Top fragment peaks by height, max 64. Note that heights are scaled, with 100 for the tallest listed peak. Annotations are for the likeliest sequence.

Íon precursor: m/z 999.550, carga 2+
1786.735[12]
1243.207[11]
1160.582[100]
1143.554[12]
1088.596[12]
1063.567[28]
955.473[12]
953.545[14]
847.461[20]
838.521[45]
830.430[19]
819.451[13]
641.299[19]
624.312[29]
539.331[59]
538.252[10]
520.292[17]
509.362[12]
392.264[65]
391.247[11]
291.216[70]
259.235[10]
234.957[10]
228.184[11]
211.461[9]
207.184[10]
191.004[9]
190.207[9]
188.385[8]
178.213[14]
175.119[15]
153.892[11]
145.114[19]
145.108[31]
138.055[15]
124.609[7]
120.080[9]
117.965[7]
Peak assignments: [(291.216, "y1 +K[+144.1021]"), (392.264, "y2 +T"), (539.331, "y3 +F"), (838.521, "y6 +SIV"), (953.545, "y7 +N[+0.9840]"), (391.247, "b2 +[+144.1021]-VF"), (520.292, "b3 +E"), (847.461, "b6 +GNR"), (1160.582, "b9 +PTN[+0.9840]"), (624.312, "b10 2+ +S"), (830.430, "b6-NH3"), (1143.554, "b9-NH3"), (120.080, "Imm-F"), (145.108, "intact tag")]
Putative IDs: {"[+144.1021]-VFEGNRPTN[+0.9840]SIVFTK[+144.1021]": "99%"}
PTMs: an iTRAQ 4-plex tag on the N-terminus, deamidation on N9 and an iTRAQ 4-plex tag on K15 | Chemical formula: C85[13C]6H144N22[15N]2O26 | From protein: Glucose-6-phosphate isomerase (Gpi, P06745) | Order taken from the database: V1-F2, G4-R6, P7-T8, I11-V12

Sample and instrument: Material from Mus musculus was analysed. The sample: material: sperm; itraq mix: Cmtm4 knockout and wild type. Cleavage enzyme: trypsin. Which instrument? Q Exactive.